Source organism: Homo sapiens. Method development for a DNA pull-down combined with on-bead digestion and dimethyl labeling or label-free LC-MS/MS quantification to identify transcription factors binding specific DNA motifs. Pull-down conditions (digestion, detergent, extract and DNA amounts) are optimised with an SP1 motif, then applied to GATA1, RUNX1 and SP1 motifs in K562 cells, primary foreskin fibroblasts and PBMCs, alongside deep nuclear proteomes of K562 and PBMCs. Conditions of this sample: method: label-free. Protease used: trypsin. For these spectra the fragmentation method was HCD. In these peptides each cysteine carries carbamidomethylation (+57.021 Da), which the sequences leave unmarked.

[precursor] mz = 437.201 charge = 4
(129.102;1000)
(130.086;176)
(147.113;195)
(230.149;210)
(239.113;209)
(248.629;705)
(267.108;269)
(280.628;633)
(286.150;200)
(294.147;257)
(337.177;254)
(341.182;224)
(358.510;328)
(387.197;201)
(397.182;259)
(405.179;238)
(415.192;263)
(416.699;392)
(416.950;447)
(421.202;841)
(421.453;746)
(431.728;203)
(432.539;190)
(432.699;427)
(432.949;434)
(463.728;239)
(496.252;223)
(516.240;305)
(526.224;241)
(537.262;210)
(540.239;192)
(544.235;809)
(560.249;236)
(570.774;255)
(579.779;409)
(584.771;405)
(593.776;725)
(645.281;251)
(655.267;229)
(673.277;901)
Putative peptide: EREEEFKTHHEM[Oxidation]K
Match probability: 0.90
Alternatives: none close
PTMs: oxidation on M12
Chemical formula: C73H112N22O26S
Theoretical neutral mass: 1744.7839 Da
Matched intensity: 84%
Backbone bonds with an ion: 8 of 12
Neutral mass: 1744.775 Da
Fragment ions: 129.10 -> y1-H2O; 673.28 -> b5; 421.20 -> p-CH4SO 4+; 544.24 -> b4; 421.45 -> p-CH4SO 4+ iso1; 593.78 -> b9 2+; 248.63 -> y4-CH4SO 2+; 280.63 -> y4 2+; 432.95 -> p-NH3 4+; 432.70 -> p-H2O 4+; 584.77 -> b9-H2O 2+; 358.51 -> y8 3+; 516.24 -> b8-H2O 2+; 267.11 -> internal HE; 415.19 -> b3; 397.18 -> b3-H2O; 294.15 -> y2; 645.28 -> a5; 526.22 -> b4-H2O; 463.73 -> y7 2+; 405.18 -> y3-H2O; 560.25 -> y4; 655.27 -> b5-H2O; 496.25 -> y4-CH4SO; 230.15 -> y2-CH4SO; 537.26 -> y8 2+; 239.11 -> internal TH; 431.73 -> y7-CH4SO 2+; 387.20 -> a3; 286.15 -> b2; 147.11 -> y1; 130.09 -> y1-NH3